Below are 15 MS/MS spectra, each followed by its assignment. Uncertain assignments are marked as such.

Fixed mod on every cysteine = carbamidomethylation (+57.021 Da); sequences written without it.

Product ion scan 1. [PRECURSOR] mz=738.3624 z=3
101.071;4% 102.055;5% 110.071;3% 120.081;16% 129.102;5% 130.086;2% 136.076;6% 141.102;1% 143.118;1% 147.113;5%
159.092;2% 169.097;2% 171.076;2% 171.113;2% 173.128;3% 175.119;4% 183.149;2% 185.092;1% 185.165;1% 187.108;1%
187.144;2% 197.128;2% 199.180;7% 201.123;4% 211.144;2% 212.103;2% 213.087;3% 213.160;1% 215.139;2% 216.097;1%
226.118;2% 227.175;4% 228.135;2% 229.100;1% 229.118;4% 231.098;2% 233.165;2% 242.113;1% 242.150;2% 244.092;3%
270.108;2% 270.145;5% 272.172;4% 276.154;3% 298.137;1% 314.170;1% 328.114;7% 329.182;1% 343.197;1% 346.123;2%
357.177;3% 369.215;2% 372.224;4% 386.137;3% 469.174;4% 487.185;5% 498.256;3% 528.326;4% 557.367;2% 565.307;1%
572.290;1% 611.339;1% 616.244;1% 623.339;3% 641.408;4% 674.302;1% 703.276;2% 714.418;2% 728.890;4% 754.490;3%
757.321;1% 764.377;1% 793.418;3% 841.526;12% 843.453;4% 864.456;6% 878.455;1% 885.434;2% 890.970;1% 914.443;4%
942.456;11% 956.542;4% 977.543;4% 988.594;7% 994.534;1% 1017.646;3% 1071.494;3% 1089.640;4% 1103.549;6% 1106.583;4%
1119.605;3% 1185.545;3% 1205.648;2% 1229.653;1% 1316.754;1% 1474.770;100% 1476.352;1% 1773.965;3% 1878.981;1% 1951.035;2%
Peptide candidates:
#1 LITEDVGADLNEGFDTFVEK picked at isotope +1 - 98%
Mods: none
Molecular formula: C98H150N22O36
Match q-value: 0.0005
Measured neutral mass: 2212.065 Da (M+1 peak)
Fragment ions:
* 102.055 = imm. E
* 120.081 = imm. F
* 129.102 = y1-H2O
* 130.086 = y1-NH3
* 147.113 = y1
* 199.180 = a2
* 227.175 = b2
* 276.154 = y2
* 572.290 = b5
* 623.339 = y5
* 885.434 = y7
* 914.443 = b9
* 942.456 = y8
* 1071.494 = y9
* 1185.545 = y10

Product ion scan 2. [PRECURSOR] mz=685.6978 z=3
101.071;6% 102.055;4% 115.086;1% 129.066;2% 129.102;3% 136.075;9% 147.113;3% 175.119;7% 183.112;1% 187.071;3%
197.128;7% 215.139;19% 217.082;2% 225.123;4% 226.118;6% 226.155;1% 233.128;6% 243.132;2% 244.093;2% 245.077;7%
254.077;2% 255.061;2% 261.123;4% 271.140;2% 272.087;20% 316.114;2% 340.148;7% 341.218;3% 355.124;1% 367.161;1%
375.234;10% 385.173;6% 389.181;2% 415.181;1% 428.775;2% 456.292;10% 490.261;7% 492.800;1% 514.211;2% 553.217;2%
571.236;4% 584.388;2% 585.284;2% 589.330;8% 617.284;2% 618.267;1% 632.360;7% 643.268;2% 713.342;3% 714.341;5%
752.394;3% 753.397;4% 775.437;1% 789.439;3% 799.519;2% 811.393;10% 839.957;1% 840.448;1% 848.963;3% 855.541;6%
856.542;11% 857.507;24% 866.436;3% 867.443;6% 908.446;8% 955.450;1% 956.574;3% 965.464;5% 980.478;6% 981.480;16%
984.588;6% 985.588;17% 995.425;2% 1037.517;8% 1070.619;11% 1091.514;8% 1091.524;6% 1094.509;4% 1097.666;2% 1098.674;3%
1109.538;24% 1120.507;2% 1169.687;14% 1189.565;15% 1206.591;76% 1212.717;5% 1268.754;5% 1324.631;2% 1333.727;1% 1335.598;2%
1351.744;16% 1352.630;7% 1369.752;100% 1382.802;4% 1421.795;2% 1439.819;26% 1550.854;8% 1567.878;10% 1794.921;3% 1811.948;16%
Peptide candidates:
#1 EIDEQGNVVNVPKPSSTLK picked at isotope +1 - 99%
Mods: none
Molecular formula: C88H148N24O32
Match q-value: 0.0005
Measured neutral mass: 2054.072 Da (M+1 peak)
Fragment ions:
* 101.071 = imm. Q
* 102.055 = a1
* 129.102 = y1-H2O
* 147.113 = y1
* 215.139 = a2
* 225.123 = b2-H2O
* 243.132 = b2
* 271.140 = internal-GNV
* 340.148 = b3-H2O
* 632.360 = y6
* 775.437 = y15-H2O++
* 839.957 = y16-H2O++
* 840.448 = y16-NH3++
* 848.963 = y16++
* 857.507 = y8
* 956.574 = y9
* 1070.619 = y10
* 1169.687 = y11
* 1268.754 = y12
* 1382.802 = y13
* 1439.819 = y14
* 1550.854 = y15-NH3
* 1567.878 = y15
* 1811.948 = y17

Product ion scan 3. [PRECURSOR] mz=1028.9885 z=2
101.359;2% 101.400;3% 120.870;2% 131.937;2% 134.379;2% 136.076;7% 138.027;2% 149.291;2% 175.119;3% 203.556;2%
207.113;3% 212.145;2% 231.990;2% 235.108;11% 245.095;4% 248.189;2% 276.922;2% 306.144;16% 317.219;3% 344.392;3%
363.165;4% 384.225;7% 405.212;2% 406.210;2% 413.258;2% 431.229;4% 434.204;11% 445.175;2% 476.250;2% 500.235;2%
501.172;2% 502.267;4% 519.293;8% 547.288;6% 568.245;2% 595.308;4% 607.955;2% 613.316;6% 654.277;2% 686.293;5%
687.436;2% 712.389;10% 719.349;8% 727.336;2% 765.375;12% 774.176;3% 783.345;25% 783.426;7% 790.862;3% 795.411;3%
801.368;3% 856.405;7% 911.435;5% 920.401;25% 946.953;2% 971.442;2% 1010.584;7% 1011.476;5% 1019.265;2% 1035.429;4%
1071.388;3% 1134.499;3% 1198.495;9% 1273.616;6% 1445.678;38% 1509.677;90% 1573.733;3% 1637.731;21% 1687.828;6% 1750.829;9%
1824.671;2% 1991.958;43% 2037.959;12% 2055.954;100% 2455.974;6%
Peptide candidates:
#1 YAALGAPTLYDHPGSM(ox)YGR picked at isotope +1 - 98%
Mods: oxidation on M16
Molecular formula: C92H134N24O28S
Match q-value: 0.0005
From protein: Heterogeneous nuclear ribonucleoprotein D-like (LOC107788630, A0A1S3ZN52)
Measured neutral mass: 2055.962 Da (M+1 peak)
Fragment ions:
* 136.076 = imm. Y
* 175.119 = y1
* 207.113 = a2
* 235.108 = b2
* 306.144 = b3
* 476.250 = b5
* 519.293 = a6
* 547.288 = b6
* 686.293 = y6
* 719.349 = y7-CH4SO
* 727.336 = internal-PTLYDH
* 783.345 = y7
* 790.862 = y14++
* 856.405 = y8-CH4SO
* 911.435 = y17++
* 920.401 = y8
* 946.953 = y18++
* 1035.429 = y9
* 1134.499 = y10-CH4SO
* 1198.495 = y10
* 1273.616 = b12
* 1445.678 = y13-CH4SO
* 1509.677 = y13
* 1573.733 = y15-CH4SO
* 1637.731 = y15
* 1750.829 = y16
* 2055.954 = p

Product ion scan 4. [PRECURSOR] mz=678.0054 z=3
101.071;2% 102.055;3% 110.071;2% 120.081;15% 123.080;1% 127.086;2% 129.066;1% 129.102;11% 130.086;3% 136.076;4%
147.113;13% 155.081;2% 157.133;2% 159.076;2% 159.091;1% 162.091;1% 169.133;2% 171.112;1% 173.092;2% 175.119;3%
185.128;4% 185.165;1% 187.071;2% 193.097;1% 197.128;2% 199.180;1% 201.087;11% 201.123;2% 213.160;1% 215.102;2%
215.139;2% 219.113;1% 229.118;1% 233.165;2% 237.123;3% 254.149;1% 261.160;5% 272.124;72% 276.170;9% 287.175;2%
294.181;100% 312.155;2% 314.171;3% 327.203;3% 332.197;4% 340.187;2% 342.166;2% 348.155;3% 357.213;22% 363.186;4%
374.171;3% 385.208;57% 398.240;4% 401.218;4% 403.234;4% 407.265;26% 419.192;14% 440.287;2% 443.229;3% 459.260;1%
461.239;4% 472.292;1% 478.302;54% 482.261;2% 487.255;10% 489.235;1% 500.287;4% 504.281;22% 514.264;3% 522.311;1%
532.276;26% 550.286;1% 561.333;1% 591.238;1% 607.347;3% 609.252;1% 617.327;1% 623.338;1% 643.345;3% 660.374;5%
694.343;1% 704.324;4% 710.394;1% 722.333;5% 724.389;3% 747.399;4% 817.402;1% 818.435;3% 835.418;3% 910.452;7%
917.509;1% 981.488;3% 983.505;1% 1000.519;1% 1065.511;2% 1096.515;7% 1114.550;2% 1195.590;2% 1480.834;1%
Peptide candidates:
#1 TGSDTFLIVDAGETFISEK picked at isotope +2 - 90%
Mods: none
Molecular formula: C90H140N20O33
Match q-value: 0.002
Measured neutral mass: 2030.994 Da (M+2 peak)
Fragment ions:
* 102.055 = imm. E
* 120.081 = imm. F
* 129.102 = y1-H2O
* 130.086 = y1-NH3
* 147.113 = y1
* 159.076 = b2
* 173.092 = y3-H2O++
* 363.186 = y3
* 591.238 = b6-H2O
* 609.252 = b6
* 623.338 = y5
* 694.343 = a7
* 704.324 = b7-H2O
* 722.333 = b7
* 724.389 = y6
* 817.402 = b8-H2O
* 835.418 = b8
* 910.452 = y8
* 981.488 = y9
* 1096.515 = y10
* 1195.590 = y11

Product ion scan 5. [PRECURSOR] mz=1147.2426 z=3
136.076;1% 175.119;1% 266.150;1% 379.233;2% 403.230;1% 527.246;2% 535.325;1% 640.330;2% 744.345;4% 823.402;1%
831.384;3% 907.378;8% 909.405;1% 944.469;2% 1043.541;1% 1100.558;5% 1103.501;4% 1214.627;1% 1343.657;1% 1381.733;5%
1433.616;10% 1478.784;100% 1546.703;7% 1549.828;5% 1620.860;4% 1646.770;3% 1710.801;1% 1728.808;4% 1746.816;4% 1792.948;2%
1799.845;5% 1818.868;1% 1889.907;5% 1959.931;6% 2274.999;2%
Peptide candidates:
#1 KADEN(deam)GGAYPVSNELVTAAAPPALGVLSPEDIDR picked at isotope +2 - 90%
Mods: deamidation on N5
Molecular formula: C149H237N39O54
Measured neutral mass: 3438.706 Da (M+2 peak)
Fragment ions:
* 136.076 = imm. Y
* 175.119 = y1
* 266.150 = internal-APP
* 379.233 = internal-PPAL
* 403.230 = y3
* 527.246 = internal-PVSNE
* 535.325 = internal-PPALGV
* 640.330 = internal-PVSNEL
* 831.384 = y7
* 907.378 = b9
* 944.469 = y8
* 1043.541 = y9
* 1100.558 = y10
* 1103.501 = b11
* 1381.733 = y13
* 1433.616 = b14
* 1478.784 = y14
* 1546.703 = b15
* 1549.828 = y15
* 1620.860 = y16
* 1728.808 = b17-H2O
* 1746.816 = b17
* 1792.948 = y18
* 1799.845 = b18-H2O
* 1959.931 = b20

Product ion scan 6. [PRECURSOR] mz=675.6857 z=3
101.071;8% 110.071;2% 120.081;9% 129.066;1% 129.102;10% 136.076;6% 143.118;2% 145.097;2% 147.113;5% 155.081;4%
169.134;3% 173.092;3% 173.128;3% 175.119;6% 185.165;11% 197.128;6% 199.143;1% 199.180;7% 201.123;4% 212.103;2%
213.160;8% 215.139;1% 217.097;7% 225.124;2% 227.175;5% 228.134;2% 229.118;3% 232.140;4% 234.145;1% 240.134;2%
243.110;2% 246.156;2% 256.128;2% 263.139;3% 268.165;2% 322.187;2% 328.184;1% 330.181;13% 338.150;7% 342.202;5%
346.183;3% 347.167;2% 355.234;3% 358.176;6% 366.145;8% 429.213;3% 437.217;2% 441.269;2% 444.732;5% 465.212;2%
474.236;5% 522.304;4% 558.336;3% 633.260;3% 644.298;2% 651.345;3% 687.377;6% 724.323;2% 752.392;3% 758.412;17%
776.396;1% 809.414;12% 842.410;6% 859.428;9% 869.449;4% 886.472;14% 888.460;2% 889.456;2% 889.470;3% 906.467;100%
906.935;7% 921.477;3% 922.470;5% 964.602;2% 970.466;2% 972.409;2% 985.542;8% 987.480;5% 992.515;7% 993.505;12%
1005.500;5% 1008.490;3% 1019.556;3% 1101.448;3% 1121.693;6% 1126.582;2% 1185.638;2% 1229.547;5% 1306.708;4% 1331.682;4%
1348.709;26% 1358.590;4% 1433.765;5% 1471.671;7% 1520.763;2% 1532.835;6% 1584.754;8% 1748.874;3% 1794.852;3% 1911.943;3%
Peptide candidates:
#1 ILQSYNGTQIPGTEVTFR picked at isotope +1 - 99%
Mods: none
Molecular formula: C90H142N24O29
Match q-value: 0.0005
Measured neutral mass: 2024.035 Da (M+1 peak)
Fragment ions:
* 101.071 = imm. Q
* 120.081 = imm. F
* 136.076 = imm. Y
* 175.119 = y1
* 199.180 = a2
* 227.175 = b2
* 256.128 = internal-PGT
* 268.165 = internal-IPG
* 322.187 = y2
* 355.234 = b3
* 444.732 = y8-H2O++
* 522.304 = y4
* 651.345 = y5
* 752.392 = y6
* 776.396 = b7
* 809.414 = y7
* 859.428 = b8-H2O
* 888.460 = y8-H2O
* 889.470 = y8-H2O iso1
* 906.467 = y8
* 987.480 = b9-H2O
* 1005.500 = b9
* 1019.556 = y9

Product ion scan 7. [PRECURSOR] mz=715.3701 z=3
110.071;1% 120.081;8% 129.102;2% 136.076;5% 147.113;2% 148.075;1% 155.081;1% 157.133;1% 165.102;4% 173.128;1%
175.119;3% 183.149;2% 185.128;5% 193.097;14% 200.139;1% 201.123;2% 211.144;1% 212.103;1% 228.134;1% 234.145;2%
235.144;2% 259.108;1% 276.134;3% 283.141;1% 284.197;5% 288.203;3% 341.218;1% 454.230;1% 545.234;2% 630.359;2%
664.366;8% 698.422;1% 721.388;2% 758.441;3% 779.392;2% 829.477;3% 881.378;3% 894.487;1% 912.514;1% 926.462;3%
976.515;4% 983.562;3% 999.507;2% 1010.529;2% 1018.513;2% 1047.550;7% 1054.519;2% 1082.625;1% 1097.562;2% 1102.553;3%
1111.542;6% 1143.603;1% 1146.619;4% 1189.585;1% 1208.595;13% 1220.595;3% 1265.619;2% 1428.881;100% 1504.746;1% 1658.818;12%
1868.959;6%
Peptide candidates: none found
Measured neutral mass: 2143.088 Da

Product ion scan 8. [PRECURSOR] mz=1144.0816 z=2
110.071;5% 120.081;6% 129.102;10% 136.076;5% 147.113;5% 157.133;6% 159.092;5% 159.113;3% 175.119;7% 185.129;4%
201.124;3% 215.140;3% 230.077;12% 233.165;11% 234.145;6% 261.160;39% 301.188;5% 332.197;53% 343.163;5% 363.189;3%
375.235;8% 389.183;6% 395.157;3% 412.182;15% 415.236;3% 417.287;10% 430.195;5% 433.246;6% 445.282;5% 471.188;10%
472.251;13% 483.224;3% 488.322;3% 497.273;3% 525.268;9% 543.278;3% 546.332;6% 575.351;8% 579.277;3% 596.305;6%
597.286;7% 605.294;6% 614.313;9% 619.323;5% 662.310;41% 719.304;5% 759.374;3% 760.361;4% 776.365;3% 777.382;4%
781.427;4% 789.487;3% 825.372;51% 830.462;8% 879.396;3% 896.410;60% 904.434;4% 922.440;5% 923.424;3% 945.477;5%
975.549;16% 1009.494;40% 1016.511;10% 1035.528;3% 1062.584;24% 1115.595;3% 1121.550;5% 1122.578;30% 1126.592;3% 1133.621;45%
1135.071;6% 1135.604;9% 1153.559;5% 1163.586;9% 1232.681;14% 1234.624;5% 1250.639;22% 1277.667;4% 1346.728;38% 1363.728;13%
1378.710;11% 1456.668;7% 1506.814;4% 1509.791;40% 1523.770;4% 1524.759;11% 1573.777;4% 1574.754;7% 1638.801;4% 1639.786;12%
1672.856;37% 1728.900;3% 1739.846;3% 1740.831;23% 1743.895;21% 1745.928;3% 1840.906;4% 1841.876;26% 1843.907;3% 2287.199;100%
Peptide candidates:
#1 DNLSLAYYNVASGETLSLSLR picked at isotope +1 - 99%
Mods: none
Molecular formula: C100H160N26O35
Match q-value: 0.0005
Measured neutral mass: 2286.149 Da (M+1 peak)
Fragment ions:
* 136.076 = imm. Y
* 175.119 = y1
* 230.077 = b2
* 343.163 = b3
* 375.235 = y3
* 412.182 = b4-H2O
* 430.195 = b4
* 488.322 = y4
* 525.268 = b5-H2O
* 543.278 = b5
* 575.351 = y5
* 596.305 = b6-H2O
* 597.286 = b6-NH3
* 614.313 = b6
* 759.374 = b7-H2O
* 760.361 = b7-NH3
* 777.382 = b7
* 789.487 = y7
* 922.440 = b8-H2O
* 923.424 = b8-NH3
* 975.549 = y9
* 1062.584 = y10
* 1115.595 = y11-H2O
* 1133.621 = y11
* 1135.071 = p-NH3++
* 1153.559 = b10
* 1232.681 = y12
* 1346.728 = y13
* 1509.791 = y14
* 1672.856 = y15
* 1743.895 = y16

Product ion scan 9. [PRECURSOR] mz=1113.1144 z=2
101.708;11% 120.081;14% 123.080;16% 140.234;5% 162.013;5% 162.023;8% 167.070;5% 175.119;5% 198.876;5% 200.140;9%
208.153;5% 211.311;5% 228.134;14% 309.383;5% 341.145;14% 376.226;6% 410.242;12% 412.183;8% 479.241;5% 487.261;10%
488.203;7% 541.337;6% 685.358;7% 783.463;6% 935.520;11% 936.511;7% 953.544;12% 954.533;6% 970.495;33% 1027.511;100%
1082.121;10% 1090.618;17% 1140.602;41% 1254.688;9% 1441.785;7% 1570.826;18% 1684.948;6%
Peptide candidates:
#1 NLLSLIESTLLGPTSPTPSQR picked at isotope +1 - 99%
Mods: none
Molecular formula: C97H166N26O33
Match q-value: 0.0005
Measured neutral mass: 2224.214 Da (M+1 peak)
Fragment ions:
* 175.119 = y1
* 200.140 = a2
* 228.134 = b2
* 410.242 = b4-H2O
* 487.261 = y4
* 541.337 = b5
* 685.358 = y6
* 783.463 = b7
* 953.544 = b9-H2O
* 954.533 = b9-NH3
* 970.495 = y9
* 1027.511 = y10
* 1140.602 = y11
* 1441.785 = y14
* 1570.826 = y15

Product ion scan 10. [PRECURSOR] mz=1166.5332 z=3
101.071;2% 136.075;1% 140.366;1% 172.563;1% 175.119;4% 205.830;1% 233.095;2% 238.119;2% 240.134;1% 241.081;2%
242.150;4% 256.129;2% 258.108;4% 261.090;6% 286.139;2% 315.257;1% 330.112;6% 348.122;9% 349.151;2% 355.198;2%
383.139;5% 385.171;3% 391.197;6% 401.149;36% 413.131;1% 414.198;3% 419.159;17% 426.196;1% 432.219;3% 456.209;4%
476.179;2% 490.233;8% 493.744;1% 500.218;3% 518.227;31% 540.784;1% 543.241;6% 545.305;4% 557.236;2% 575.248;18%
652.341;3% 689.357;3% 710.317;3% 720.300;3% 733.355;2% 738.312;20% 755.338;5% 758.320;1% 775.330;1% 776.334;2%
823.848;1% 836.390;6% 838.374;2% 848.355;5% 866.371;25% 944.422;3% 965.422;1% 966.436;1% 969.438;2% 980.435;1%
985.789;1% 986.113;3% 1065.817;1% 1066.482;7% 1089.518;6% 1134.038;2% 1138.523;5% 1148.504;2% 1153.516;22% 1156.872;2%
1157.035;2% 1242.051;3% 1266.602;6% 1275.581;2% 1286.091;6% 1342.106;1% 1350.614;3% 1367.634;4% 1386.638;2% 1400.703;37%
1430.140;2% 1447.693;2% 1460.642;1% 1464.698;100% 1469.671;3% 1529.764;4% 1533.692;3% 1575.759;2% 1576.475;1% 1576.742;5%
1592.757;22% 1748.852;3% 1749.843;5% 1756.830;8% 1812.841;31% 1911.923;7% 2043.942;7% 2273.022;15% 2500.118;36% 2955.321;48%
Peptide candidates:
#1 GDIQEPSAEAPETEGVQLDQEHPASDDQTFTR - 90%
Mods: none
Molecular formula: C145H221N41O60
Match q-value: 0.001
Measured neutral mass: 3496.578 Da
Fragment ions:
* 101.071 = imm. Q
* 175.119 = y1
* 286.139 = b3
* 414.198 = b4
* 543.241 = b5
* 652.341 = y5
* 823.848 = y14++
* 944.422 = y16++
* 980.435 = b10-H2O
* 1242.051 = y22-NH3++
* 1286.091 = y23++
* 1350.614 = y24++
* 1533.692 = y28-H2O++
* 2043.942 = y18
* 2500.118 = y22
* 2955.321 = y27

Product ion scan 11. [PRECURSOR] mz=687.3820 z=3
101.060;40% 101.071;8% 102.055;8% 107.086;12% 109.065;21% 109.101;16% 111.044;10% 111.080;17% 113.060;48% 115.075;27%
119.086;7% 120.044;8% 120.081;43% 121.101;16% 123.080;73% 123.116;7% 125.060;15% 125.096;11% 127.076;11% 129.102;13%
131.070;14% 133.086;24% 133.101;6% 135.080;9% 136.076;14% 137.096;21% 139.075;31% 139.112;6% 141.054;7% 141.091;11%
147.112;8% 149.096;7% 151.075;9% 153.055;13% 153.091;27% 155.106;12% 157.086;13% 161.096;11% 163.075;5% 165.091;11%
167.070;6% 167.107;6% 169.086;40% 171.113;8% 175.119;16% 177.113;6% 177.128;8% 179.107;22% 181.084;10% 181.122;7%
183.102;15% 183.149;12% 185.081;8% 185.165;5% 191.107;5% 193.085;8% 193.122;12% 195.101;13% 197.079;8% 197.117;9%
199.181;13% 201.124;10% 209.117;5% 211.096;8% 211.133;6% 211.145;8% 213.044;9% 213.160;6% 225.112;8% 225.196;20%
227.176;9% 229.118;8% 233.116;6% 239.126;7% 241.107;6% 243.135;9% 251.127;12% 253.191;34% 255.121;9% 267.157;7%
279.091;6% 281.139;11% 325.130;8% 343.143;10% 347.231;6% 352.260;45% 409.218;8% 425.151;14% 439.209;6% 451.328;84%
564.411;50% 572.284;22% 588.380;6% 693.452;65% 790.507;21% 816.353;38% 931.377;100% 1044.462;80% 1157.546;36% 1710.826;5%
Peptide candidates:
#1 (+26)-ILVVIEPLLIDEDYYAR - 90%
Mods: an acetaldehyde adduct on the N-terminus
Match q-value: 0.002
Measured neutral mass: 2059.124 Da
Fragment ions:
* 102.055 = imm. E
* 136.076 = imm. Y
* 175.119 = y1
* 225.196 = a2
* 253.191 = b2
* 352.260 = b3
* 409.218 = y3
* 451.328 = b4
* 564.411 = b5
* 572.284 = y4
* 693.452 = b6
* 790.507 = b7
* 816.353 = y6
* 931.377 = y7
* 1044.462 = y8
* 1157.546 = y9

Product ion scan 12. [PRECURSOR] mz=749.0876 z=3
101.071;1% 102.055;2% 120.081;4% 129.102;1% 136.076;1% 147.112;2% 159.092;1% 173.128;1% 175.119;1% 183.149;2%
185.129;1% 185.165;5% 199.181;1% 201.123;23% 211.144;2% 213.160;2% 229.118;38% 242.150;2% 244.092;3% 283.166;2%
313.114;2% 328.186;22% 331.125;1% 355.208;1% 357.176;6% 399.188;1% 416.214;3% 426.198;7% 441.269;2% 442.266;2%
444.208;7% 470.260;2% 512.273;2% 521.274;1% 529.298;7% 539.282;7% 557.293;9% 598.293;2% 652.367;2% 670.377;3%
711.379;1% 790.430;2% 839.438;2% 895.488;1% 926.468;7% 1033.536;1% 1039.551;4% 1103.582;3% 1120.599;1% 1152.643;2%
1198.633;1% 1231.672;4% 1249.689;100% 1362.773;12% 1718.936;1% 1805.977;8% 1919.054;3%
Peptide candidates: unidentified
Measured neutral mass: 2244.241 Da

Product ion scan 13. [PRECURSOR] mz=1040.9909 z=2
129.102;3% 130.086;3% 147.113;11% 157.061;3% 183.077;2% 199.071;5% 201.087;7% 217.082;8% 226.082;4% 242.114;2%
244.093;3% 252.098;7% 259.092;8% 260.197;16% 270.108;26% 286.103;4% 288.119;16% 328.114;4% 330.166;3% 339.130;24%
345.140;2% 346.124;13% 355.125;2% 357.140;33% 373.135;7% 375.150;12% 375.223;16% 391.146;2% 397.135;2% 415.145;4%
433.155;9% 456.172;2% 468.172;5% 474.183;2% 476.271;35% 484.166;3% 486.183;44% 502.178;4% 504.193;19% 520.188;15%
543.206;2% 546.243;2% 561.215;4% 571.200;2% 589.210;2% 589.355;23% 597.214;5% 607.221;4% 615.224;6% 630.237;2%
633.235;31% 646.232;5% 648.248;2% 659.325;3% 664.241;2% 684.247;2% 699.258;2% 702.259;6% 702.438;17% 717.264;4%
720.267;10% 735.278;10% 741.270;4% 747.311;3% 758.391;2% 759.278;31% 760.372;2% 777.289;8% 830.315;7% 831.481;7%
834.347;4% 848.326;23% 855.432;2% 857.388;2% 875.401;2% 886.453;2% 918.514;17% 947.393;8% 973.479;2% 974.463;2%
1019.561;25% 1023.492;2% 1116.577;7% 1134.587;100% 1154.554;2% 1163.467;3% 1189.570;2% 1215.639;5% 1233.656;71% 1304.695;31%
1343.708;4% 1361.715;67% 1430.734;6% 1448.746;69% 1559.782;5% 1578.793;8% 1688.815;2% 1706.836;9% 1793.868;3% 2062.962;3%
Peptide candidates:
#1 (ac)-ASSSEESGAVDTSELLTDLK - 85%
Mods: acetylation on the N-terminus
Molecular formula: C85H141N21O39
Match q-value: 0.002
Measured neutral mass: 2079.967 Da
Fragment ions:
* 129.102 = y1-H2O
* 130.086 = y1-NH3
* 147.113 = y1
* 183.077 = b2-H2O
* 199.071 = internal-SE-H2O
* 201.087 = b2
* 217.082 = internal-SE
* 259.092 = internal-EE
* 260.197 = y2
* 270.108 = b3-H2O
* 288.119 = b3
* 328.114 = internal-SEE-H2O
* 330.166 = internal-SEL
* 345.140 = internal-ESGA
* 346.124 = internal-SEE
* 357.140 = b4-H2O
* 375.150 = b4
* 375.223 = y3
* 391.146 = internal-SSSE
* 433.155 = internal-SSEE
* 476.271 = y4
* 486.183 = b5-H2O
* 504.193 = b5
* 589.355 = y5
* 615.224 = b6-H2O
* 633.235 = b6
* 702.259 = b7-H2O
* 702.438 = y6
* 720.267 = b7
* 759.278 = b8-H2O
* 777.289 = b8
* 830.315 = b9-H2O
* 831.481 = y7
* 848.326 = b9
* 918.514 = y8
* 947.393 = b10
* 1019.561 = y9
* 1116.577 = y10-H2O
* 1134.587 = y10
* 1163.467 = b12
* 1215.639 = y11-H2O
* 1233.656 = y11
* 1304.695 = y12
* 1343.708 = y13-H2O
* 1361.715 = y13
* 1430.734 = y14-H2O
* 1448.746 = y14
* 1559.782 = y15-H2O
* 1688.815 = y16-H2O
* 1706.836 = y16
* 1793.868 = y17

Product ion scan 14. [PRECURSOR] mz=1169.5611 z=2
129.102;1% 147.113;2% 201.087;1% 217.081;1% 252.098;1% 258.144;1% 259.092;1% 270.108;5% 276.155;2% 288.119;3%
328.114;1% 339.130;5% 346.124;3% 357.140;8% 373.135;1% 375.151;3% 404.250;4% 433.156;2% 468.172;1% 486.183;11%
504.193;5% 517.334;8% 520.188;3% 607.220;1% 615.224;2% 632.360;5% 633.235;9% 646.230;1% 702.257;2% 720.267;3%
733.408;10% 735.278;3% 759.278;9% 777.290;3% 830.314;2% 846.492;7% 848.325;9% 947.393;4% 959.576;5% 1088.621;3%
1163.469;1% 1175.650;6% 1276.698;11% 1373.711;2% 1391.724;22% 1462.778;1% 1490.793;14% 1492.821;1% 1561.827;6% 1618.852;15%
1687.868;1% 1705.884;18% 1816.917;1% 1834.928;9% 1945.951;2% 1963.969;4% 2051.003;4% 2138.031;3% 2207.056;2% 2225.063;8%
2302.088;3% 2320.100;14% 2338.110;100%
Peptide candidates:
#1 (ac)-ASSSEESGAVDTSELLTDLKEK - 85%
Mods: acetylation on the N-terminus
Molecular formula: C96H160N24O43
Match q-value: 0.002
Measured neutral mass: 2337.108 Da
Fragment ions:
* 129.102 = y1-H2O
* 147.113 = y1
* 201.087 = b2
* 217.081 = internal-SE
* 258.144 = y2-H2O
* 259.092 = internal-EE
* 270.108 = b3-H2O
* 276.155 = y2
* 288.119 = b3
* 328.114 = internal-SEE-H2O
* 346.124 = internal-SEE
* 357.140 = b4-H2O
* 375.151 = b4
* 404.250 = y3
* 433.156 = internal-SSEE
* 486.183 = b5-H2O
* 504.193 = b5
* 517.334 = y4
* 615.224 = b6-H2O
* 632.360 = y5
* 633.235 = b6
* 702.257 = b7-H2O
* 720.267 = b7
* 733.408 = y6
* 759.278 = b8-H2O
* 777.290 = b8
* 830.314 = b9-H2O
* 846.492 = y7
* 848.325 = b9
* 947.393 = b10
* 959.576 = y8
* 1088.621 = y9
* 1163.469 = b12
* 1175.650 = y10
* 1276.698 = y11
* 1373.711 = y12-H2O
* 1391.724 = y12
* 1490.793 = y13
* 1561.827 = y14
* 1618.852 = y15
* 1687.868 = y16-H2O
* 1705.884 = y16
* 1816.917 = y17-H2O
* 1834.928 = y17
* 1945.951 = y18-H2O
* 1963.969 = y18
* 2051.003 = y19
* 2138.031 = y20
* 2207.056 = y21-H2O
* 2225.063 = y21
* 2338.110 = p

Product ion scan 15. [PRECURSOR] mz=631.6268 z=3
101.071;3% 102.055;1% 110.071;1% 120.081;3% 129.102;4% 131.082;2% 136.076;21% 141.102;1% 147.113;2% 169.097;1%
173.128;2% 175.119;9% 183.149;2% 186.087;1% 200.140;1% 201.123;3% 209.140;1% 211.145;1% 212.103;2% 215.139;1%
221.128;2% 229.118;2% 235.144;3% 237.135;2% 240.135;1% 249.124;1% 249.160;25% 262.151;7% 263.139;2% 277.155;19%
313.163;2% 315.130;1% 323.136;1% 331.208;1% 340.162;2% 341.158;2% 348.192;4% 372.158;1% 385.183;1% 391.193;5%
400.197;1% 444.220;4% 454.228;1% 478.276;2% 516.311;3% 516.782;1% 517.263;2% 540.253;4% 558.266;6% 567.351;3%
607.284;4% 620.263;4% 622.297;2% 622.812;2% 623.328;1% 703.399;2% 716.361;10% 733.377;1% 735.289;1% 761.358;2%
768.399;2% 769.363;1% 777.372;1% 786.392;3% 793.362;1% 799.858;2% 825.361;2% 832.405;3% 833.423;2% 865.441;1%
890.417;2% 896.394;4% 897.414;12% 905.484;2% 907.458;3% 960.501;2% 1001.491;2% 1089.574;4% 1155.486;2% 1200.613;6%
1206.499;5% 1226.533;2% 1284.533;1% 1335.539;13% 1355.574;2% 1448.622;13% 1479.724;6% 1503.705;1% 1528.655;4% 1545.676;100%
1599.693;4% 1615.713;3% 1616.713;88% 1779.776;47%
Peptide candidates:
#1 IYAPLEAERDDNDESR - 75%
Measured neutral mass: 1891.859 Da
Fragment ions:
* 102.055 = imm. E
* 136.076 = imm. Y
* 141.102 = internal-AP-CO
* 169.097 = internal-AP
* 175.119 = y1
* 183.149 = internal-PL-CO
* 211.145 = internal-PL
* 249.160 = a2
* 262.151 = y2
* 277.155 = b2
* 348.192 = b3
* 391.193 = y3
* 620.263 = y5
* 735.289 = y6
* 799.858 = y14-H2O++
* 1206.499 = y10
* 1335.539 = y11
* 1448.622 = y12
* 1528.655 = y13-NH3
* 1545.676 = y13
* 1599.693 = y14-NH3
* 1616.713 = y14
* 1779.776 = y15

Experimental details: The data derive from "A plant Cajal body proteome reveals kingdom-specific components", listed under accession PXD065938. Species: Nicotiana benthamiana. The protease here was trypsin. Processing: isotope clusters collapsed and converted to charge 1; other peaks left as measured.